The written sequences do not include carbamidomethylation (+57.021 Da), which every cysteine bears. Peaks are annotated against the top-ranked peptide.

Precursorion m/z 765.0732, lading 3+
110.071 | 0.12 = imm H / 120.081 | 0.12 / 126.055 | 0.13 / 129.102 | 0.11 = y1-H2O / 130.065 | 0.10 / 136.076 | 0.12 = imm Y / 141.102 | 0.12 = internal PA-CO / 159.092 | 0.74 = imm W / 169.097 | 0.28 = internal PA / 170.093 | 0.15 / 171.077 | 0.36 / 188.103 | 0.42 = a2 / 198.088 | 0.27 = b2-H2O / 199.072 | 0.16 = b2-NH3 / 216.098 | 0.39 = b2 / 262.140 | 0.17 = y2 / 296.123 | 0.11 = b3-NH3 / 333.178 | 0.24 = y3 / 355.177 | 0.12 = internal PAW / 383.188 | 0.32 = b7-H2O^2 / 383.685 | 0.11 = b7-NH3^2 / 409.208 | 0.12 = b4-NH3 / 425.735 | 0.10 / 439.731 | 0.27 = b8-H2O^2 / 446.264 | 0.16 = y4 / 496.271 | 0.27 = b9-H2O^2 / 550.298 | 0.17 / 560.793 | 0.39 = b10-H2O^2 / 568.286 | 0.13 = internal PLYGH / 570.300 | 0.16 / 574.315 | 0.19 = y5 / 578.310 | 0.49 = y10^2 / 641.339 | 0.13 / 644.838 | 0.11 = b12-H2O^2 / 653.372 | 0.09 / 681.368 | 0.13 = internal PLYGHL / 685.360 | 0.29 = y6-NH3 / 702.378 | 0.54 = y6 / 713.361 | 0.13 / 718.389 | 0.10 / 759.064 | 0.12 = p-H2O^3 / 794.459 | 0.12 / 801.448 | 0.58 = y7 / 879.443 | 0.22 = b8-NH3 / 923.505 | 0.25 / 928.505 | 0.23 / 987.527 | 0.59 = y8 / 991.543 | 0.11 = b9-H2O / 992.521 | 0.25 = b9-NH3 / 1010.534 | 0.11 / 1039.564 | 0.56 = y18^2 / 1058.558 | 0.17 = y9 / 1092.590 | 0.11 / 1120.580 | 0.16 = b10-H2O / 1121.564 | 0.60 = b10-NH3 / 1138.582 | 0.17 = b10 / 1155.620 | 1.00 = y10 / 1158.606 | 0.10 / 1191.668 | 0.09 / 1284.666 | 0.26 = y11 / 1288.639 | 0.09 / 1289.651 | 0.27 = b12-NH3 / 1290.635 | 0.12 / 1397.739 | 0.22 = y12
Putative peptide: QSPLYGHLLEPAWVQQLADK
Confidence: 99%
Mass error: +3.3 ppm
Backbone bonds with an ion: 12 of 19
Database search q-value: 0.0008
Taxon: Rattus norvegicus
Observed mass: 2292.198 Da
Stretches of unproven order: Q1-S2, P3-L8, D19-K20

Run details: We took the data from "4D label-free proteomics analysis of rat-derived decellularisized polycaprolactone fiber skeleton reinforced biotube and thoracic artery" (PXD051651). The sample analysed here came from Rattus norvegicus. Sample conditions: material: decellularized polycaprolactone fiber reinforced biotube. Cleavage enzyme: trypsin. These are HCD spectra acquired on Orbitrap Fusion.